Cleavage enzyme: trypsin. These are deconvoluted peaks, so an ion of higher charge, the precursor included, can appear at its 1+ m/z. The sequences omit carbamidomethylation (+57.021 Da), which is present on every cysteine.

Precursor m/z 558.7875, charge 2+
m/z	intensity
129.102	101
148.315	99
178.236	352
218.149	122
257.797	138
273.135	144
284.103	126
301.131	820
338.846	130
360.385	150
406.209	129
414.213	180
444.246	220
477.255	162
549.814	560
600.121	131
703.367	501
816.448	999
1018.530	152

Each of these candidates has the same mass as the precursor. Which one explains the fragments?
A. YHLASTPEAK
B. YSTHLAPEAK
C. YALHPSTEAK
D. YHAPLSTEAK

Option A, YHLASTPEAK. Tally of matched b and y ions: 7 for A, 3 for B, 2 for C and 4 for D.

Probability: 0.99
Annotated peaks:
218.149  y2
444.246  y4
703.367  y7
816.448  y8
477.255  y9^2+
301.131  b2
414.213  b3
129.102  y1-H2O
273.135  a2